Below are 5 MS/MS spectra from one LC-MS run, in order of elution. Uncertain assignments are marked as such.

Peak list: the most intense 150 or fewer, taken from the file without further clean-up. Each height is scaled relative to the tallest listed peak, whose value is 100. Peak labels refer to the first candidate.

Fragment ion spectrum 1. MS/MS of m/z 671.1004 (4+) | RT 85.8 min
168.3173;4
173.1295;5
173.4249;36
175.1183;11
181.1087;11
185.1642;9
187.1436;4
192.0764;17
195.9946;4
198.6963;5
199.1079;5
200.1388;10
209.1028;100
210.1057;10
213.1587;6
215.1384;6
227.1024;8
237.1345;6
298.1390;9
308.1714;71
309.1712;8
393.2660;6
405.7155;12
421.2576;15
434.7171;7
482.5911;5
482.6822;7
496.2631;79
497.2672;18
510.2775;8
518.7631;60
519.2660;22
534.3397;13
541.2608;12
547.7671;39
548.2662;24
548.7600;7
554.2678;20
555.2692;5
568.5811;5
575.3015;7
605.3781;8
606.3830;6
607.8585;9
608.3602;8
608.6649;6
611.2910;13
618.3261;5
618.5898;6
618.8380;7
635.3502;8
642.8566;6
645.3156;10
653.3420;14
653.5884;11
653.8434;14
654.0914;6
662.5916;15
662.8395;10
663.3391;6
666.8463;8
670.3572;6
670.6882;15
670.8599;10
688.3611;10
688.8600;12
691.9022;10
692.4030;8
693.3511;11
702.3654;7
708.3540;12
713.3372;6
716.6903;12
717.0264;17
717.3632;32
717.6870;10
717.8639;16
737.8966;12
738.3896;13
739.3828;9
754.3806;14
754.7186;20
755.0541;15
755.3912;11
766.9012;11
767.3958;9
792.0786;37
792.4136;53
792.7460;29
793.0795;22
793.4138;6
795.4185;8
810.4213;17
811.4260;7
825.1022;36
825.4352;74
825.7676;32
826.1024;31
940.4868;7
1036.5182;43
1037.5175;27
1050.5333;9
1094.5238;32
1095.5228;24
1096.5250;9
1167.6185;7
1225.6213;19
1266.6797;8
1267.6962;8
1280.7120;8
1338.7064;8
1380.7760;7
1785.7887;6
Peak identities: -
Proposed peptides: not identified

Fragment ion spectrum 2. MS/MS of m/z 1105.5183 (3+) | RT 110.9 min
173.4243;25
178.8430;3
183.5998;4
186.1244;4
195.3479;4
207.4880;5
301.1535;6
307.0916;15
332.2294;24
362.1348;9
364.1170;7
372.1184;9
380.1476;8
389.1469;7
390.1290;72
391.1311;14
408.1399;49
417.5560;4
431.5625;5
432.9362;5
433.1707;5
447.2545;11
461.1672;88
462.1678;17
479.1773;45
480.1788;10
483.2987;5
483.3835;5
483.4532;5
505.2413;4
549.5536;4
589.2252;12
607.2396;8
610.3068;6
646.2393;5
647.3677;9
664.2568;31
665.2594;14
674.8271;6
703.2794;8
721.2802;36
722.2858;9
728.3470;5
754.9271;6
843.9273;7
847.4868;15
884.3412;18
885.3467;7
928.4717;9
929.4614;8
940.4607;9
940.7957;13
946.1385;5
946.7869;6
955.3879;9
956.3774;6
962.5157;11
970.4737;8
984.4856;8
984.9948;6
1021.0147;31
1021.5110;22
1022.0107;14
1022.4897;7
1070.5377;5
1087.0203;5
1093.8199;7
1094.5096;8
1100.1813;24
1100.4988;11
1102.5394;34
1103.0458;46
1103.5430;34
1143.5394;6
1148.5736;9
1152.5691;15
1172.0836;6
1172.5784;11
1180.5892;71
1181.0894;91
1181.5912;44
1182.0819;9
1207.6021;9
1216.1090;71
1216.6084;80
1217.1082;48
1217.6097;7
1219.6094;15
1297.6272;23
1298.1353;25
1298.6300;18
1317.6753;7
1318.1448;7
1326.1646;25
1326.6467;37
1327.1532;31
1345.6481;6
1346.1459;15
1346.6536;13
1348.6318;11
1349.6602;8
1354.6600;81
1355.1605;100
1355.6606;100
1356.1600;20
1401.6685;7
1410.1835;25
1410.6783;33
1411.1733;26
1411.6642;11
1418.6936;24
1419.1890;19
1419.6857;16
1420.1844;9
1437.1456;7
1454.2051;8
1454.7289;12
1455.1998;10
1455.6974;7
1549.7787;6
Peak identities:
332.2294: y3
447.2545: y4
647.3677: y6
847.4868: y8
962.5157: y9
1148.5736: y11
1219.6094: y12
610.3068: y12^2
674.8271: y13^2
928.4717: y18^2
1021.0147: y20^2
1102.5394: y21^2
1180.5892: y23^2
1216.1090: y24^2
1297.6272: y25^2
1326.1646: y26^2
1354.6600: y27^2
1418.6936: y28^2
1454.2051: y29^2
307.0916: b2
408.1399: b3
479.1773: b4
607.2396: b5
664.2568: b6
721.2802: b7
884.3412: b8
955.3879: b9
1172.0836: y23-NH3^2
1207.6021: y24-NH3^2
1345.6481: y27-H2O^2
1346.1459: y27-NH3^2
1410.1835: y28-NH3^2
390.1290: b3-H2O
461.1672: b4-H2O
589.2252: b5-H2O
646.2393: b6-H2O
380.1476: a3
186.1244: int(GK)
391.1311: b3-H2O+i
462.1678: b4-H2O+i
480.1788: b4+i
665.2594: b6+i
722.2858: b7+i
885.3467: b8+i
1021.5110: y20^2+i
1022.0107: y20^2+2i
1103.0458: y21^2+i
1103.5430: y21^2+2i
1172.5784: y23-NH3^2+i
1181.0894: y23^2+i
1181.5912: y23^2+2i
1216.6084: y24^2+i
1217.1082: y24^2+2i
1217.6097: y24^2+3i
1298.1353: y25^2+i
1298.6300: y25^2+2i
1346.6536: y27-NH3^2+i
1355.1605: y27^2+i
1355.6606: y27^2+2i
1356.1600: y27^2+3i
1410.6783: y28-NH3^2+i
1411.1733: y28-NH3^2+2i
1411.6642: y28-NH3^2+3i
1419.1890: y28^2+i
1419.6857: y28^2+2i
1420.1844: y28^2+3i
Proposed peptides:
- (fo)-YDTAQGGYAGVYGQGLHTVEAGEDSITVDGKK [0.90]
Mods: formylation on the N-terminus
Elemental formula: C143H216N38O53
Explained intensity: 79%

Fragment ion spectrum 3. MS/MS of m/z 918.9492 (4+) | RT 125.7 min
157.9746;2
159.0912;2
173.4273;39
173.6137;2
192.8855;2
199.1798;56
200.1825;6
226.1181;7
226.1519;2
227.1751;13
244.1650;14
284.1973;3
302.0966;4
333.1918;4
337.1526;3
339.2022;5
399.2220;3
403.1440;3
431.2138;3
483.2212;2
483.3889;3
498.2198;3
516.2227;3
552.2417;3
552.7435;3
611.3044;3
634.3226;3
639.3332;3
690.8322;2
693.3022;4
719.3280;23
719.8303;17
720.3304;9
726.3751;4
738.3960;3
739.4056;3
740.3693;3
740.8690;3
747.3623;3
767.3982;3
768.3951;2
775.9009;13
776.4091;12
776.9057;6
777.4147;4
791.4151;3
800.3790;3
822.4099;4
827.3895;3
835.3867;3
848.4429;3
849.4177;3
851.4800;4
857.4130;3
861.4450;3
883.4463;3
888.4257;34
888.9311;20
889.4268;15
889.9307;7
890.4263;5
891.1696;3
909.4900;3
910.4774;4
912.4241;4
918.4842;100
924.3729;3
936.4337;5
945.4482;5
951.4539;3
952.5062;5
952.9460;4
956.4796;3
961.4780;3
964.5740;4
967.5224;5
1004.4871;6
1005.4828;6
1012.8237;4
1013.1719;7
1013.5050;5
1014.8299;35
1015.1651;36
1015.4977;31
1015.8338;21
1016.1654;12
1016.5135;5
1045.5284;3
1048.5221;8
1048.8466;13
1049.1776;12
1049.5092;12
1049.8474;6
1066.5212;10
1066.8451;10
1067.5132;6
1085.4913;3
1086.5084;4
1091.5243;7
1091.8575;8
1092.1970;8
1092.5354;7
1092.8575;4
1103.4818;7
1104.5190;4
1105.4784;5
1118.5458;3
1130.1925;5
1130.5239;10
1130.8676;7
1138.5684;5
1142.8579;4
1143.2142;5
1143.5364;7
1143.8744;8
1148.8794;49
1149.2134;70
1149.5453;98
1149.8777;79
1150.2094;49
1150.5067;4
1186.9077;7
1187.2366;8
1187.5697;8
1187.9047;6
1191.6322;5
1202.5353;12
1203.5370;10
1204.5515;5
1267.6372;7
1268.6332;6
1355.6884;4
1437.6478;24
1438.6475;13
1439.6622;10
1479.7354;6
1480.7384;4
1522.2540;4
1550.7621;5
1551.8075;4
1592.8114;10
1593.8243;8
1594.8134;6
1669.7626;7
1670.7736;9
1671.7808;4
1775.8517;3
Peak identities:
333.1918: y2
693.3022: y5
936.4337: y7
1437.6478: y11
719.3280: y11^2
1775.8517: y14
888.4257: y14^2
952.9460: y15^2
1014.8299: y25^3
1048.5221: y26^3
1091.5243: y27^3
1148.8794: y29^3
227.1751: b2
284.1973: b3
399.2220: b4
726.3751: b7
611.3044: b6-H2O
199.1798: a2
226.1181: int(PQ)
302.0966: int(GDE)
339.2022: int(PQL)
403.1440: int(GDET)
516.2227: int(TC[+58.0055]RP)
639.3332: int(PADLIE)
159.0912: imm W
200.1825: a2+i
719.8303: y11^2+i
720.3304: y11^2+2i
888.9311: y14^2+i
889.4268: y14^2+2i
889.9307: y14^2+3i
1015.1651: y25^3+i
1015.4977: y25^3+2i
1015.8338: y25^3+3i
1091.8575: y27^3+i
1092.1970: y27^3+2i
1092.5354: y27^3+3i
1149.2134: y29^3+i
1149.5453: y29^3+2i
1149.8777: y29^3+3i
1438.6475: y11+i
1439.6622: y11+2i
Proposed peptides:
- IIGDETPITC[+58.0055]RPADLIEPQLPQFEKDC[+58.0055]AQWK selected as M+2 [0.90]
Protein: Conserved carboxylase domain protein (CLOSTASPAR_05435, C0D837)
Location: 396-426

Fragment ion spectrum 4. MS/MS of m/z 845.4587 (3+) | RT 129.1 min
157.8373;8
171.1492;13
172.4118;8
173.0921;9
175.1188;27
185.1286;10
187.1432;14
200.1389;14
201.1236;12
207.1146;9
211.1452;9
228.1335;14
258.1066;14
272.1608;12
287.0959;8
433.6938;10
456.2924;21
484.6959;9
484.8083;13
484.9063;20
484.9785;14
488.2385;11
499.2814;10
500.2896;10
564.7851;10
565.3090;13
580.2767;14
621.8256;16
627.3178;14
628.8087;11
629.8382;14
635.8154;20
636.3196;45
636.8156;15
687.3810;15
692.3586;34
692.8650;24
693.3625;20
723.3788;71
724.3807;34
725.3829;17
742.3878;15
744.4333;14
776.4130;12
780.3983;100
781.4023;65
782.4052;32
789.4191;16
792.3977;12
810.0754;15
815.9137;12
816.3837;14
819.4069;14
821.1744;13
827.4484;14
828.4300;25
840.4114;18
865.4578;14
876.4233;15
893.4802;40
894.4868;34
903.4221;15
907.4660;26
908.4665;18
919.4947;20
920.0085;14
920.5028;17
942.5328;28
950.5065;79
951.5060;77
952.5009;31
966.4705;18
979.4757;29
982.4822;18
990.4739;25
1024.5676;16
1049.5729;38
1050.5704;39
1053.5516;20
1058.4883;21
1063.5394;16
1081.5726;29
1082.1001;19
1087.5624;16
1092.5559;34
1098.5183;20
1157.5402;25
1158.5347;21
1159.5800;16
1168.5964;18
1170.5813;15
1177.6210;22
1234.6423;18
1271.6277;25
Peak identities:
175.1188: y1
723.3788: y7
780.3983: y8
893.4802: y9
950.5065: y10
1049.5729: y11
258.1066: b3
499.2814: b5
1157.5402: b11
635.8154: b12^2
692.3586: b13^2
228.1335: int(GIG)
500.2896: b5+i
636.3196: b12^2+i
636.8156: b12^2+2i
692.8650: b13^2+i
693.3625: b13^2+2i
724.3807: y7+i
725.3829: y7+2i
781.4023: y8+i
782.4052: y8+2i
894.4868: y9+i
951.5060: y10+i
952.5009: y10+2i
1050.5704: y11+i
1158.5347: b11+i
Proposed peptides:
- AADKIQNDSDVLLVVGIGGSYLGAR selected as M+3 [0.99]
Mods: none
Elemental formula: C110H183N31O37
Explained intensity: 46%
Protein: Glucose-6-phosphate isomerase (pgi, A0ABV2FXC2)
Location: 66-90

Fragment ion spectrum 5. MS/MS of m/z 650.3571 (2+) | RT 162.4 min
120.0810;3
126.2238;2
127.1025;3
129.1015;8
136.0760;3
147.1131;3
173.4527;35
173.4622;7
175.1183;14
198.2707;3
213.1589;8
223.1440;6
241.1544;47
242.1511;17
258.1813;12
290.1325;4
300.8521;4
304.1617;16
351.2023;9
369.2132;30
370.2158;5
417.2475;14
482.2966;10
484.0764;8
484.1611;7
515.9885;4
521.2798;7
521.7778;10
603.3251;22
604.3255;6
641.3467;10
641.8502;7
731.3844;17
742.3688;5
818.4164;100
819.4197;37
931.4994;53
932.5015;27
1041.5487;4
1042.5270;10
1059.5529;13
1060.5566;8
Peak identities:
175.1183: y1
304.1617: y2
417.2475: y3
603.3251: y4
731.3844: y5
818.4164: y6
931.4994: y7
1059.5529: y8
241.1544: b2
369.2132: b3
482.2966: b4
1041.5487: y8-H2O
1042.5270: y8-NH3
521.2798: y8-H2O^2
223.1440: b2-H2O
351.2023: b3-H2O
213.1589: a2
641.3467: precursor-H2O^2
242.1511: int(LQ)
370.2158: b3+i
604.3255: y4+i
641.8502: precursor-H2O^2+i
819.4197: y6+i
932.5015: y7+i
1060.5566: y8+i
Proposed peptides:
- (fo)-VLQLSQWLER [0.60]

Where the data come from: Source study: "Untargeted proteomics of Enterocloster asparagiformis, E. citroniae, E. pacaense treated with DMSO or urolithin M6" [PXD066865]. The digestion used trypsin. Spectra were acquired on Orbitrap Fusion.